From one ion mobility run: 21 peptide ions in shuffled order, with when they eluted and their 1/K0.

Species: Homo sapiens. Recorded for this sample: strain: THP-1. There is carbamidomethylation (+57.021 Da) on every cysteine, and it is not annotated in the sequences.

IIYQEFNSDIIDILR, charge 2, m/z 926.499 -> 1/K0 1.161, RT 88.6 min
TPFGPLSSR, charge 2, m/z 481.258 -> 1/K0 0.815, RT 34.2 min
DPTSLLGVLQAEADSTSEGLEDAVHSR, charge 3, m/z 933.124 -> 1/K0 1.134, RT 91.8 min
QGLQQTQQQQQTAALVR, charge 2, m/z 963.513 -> 1/K0 1.118, RT 29.6 min
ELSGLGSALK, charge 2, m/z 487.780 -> 1/K0 0.834, RT 38.6 min
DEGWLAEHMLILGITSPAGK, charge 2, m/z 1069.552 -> 1/K0 1.241, RT 88.3 min
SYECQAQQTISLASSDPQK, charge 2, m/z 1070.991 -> 1/K0 1.177, RT 48.6 min
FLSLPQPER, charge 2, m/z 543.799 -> 1/K0 0.859, RT 52.6 min
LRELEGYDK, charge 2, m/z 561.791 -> 1/K0 0.899, RT 14.2 min
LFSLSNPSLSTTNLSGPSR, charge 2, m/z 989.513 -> 1/K0 1.148, RT 71.6 min
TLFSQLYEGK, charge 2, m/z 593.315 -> 1/K0 0.915, RT 64.0 min
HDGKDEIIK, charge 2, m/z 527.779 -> 1/K0 0.849, RT 5.9 min
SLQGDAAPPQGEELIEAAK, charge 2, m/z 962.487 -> 1/K0 1.140, RT 56.9 min
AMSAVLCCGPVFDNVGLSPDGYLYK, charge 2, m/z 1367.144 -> 1/K0 1.356, RT 85.6 min
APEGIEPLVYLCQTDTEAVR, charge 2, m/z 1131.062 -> 1/K0 1.211, RT 80.5 min
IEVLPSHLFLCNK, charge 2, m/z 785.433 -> 1/K0 1.044, RT 68.3 min
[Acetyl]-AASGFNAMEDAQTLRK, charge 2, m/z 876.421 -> 1/K0 1.145, RT 45.3 min
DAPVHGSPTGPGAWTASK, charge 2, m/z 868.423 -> 1/K0 1.080, RT 29.6 min
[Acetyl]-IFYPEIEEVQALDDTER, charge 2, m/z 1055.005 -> 1/K0 1.185, RT 93.0 min
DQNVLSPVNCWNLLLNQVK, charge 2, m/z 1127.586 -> 1/K0 1.239, RT 90.6 min
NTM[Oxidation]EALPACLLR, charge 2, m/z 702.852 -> 1/K0 0.949, RT 58.1 min